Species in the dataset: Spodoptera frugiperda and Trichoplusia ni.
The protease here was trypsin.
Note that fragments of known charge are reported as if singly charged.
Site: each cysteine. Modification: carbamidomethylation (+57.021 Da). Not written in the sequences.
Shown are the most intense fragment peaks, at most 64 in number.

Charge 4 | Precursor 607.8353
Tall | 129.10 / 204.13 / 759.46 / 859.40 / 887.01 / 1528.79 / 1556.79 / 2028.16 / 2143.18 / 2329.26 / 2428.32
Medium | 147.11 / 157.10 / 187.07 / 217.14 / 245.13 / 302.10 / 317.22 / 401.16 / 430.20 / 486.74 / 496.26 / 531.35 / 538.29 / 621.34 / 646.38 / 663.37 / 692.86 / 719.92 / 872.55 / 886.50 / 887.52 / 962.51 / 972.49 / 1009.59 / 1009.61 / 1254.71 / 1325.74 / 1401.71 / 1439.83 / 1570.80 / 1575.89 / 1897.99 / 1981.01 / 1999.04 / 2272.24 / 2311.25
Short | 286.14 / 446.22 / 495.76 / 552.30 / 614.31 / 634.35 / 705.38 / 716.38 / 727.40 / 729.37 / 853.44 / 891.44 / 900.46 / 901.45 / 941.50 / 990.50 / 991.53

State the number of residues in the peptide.
The peptide is 24 residues long.

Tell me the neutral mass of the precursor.
It comes to 2427.312 Da, via (m/z − 1.00728) × 4.

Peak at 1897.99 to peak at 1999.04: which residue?
Delta = 101.05; match: threonine (T) (residue mass 101.05).

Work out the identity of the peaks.
147.11 (y1 +K), 204.13 (y2 +G), 317.22 (y3 +L), 531.35 (y5 +TI), 646.38 (y6 +D), 759.46 (y7 +I), 872.55 (y8 +I), 1009.61 (y9 +H), 1254.71 (y12 +GST), 1325.74 (y13 +A), 663.37 (y13²⁺), 719.92 (y14²⁺ +L), 1575.89 (y15 +H), 886.50 (y17²⁺ +PV), 2028.16 (y20 +GAK), 2143.18 (y21 +D), 2272.24 (y22 +E), 2329.26 (y23 +G), 157.10 (b2 +VG), 286.14 (b3 +E), 401.16 (b4 +D), 853.44 (b9), 990.50 (b10 +H), 495.76 (b10²⁺), 552.30 (b11²⁺ +L), 1556.79 (b16), 1897.99 (b19 +IID), 1999.04 (b20 +T), 2311.25 (y23-H2O), 972.49 (b10-H2O), 486.74 (b10-H2O²⁺), 1401.71 (b15-H2O), 1981.01 (b20-H2O), 129.10 (a2), 962.51 (a10), 1528.79 (a16), 2428.32 (p), 187.07 (internal GE), 302.10 (internal GED), 887.01 (y17²⁺ 13C)

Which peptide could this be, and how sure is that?
VGEDGAKPVHLAGSTHIIDTILGK, probability 0.99

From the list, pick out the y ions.
y1, y2, y3, y5, y6, y7, y8, y9, y12, y13, y14, y15, y17, y20, y21, y22 and y23.

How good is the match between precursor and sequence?
Calculated m/z: 607.8353; error: 0.0 ppm.

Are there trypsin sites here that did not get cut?
The peptide contains none.